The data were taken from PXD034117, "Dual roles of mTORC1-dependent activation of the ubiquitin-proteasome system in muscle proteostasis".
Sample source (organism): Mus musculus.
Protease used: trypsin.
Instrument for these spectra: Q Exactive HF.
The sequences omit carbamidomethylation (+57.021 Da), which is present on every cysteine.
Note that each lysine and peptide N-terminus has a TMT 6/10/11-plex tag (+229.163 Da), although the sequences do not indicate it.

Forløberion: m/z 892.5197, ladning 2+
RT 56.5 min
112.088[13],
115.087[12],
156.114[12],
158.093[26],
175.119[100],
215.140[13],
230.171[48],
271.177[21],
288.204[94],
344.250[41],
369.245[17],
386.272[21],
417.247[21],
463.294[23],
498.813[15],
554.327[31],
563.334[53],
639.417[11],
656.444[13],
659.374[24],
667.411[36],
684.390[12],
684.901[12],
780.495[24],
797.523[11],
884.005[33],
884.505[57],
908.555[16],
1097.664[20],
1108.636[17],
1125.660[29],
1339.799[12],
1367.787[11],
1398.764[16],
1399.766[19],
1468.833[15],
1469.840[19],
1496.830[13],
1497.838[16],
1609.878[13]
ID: RANLLQAEIEELR
Confidence: secure
Runners-up: nothing close
Chemical formula: C74[13C]4H135N22[15N]O24; Theoretical neutral mass: 1783.0155 Da; Bond coverage: 8 of 12; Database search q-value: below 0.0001; Precursor neutral mass: 1783.025 Da
Matched peaks:
  112.09 imm. R-NH3
  158.09 y(1)-NH3+
  175.12 y(1)+
  230.17 whole tag
  271.18 y(2)-NH3+
  288.20 y(2)+
  386.27 b(1)+
  417.25 y(3)+
  463.29 b(6)++
  498.81 b(7)++
  554.33 b(3)-NH3+
  563.33 b(8)++
  659.37 y(5)+
  667.41 b(4)-NH3+
  780.50 b(5)-NH3+
  797.52 b(5)+
  884.01 prec-NH3++
  884.51 prec-NH3++ isotope
  908.56 b(6)-NH3+
  1097.66 a(8)+
  1108.64 b(8)-NH3+
  1125.66 b(8)+
  1339.80 a(10)+
  1367.79 b(10)+
  1398.76 y(12)+
  1399.77 y(12)+ isotope
  1468.83 a(11)+
  1469.84 a(11)+ isotope
  1496.83 b(11)+
  1497.84 b(11)+ isotope